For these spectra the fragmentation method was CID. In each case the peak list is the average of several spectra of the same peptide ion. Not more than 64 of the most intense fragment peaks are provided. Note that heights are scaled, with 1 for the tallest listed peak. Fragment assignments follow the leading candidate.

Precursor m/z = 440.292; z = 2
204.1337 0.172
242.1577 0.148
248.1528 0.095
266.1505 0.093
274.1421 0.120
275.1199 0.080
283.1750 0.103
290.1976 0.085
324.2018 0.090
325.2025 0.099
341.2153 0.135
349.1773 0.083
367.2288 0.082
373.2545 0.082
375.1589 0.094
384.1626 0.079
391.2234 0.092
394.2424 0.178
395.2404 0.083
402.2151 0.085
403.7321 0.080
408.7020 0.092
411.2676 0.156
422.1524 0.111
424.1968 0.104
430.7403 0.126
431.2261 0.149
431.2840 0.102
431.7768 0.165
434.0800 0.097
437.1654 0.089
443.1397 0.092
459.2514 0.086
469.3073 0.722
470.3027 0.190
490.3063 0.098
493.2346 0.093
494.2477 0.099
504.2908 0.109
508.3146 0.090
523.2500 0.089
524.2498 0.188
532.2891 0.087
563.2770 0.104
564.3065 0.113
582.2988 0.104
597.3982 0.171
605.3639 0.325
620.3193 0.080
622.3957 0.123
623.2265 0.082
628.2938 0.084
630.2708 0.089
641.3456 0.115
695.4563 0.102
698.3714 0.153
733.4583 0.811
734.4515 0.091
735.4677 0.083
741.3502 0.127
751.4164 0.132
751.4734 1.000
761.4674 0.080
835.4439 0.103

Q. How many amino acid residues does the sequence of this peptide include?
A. It has 8 residues.

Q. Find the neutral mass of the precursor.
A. The value is 878.569 Da, the product of (m/z − 1.00728) and 2.

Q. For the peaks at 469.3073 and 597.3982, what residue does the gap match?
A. The gap comes to 128.0909. The residue that fits is lysine (K), residue mass 128.0950.

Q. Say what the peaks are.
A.
y4: 469.3073
y5 +K: 597.3982
y7 +GP: 751.4734
b3 +KGP: 283.1750
b4 +K: 411.2676
b5 +P: 508.3146
b6 +P: 605.3639
b7 +K: 733.4583
b7(2+): 367.2288
y7-NH3: 734.4515
b3-NH3: 266.1505
b4-NH3: 394.2424
b5-H2O: 490.3063
p-H2O(2+): 431.2840
p-NH3(2+): 431.7768
b4-NH3 13C: 395.2404
y4 13C: 470.3027

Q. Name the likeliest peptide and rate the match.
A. KGPKPPKK
Posterior probability: 0.98
Other candidates: none close

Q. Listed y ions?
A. y4, y5 and y7.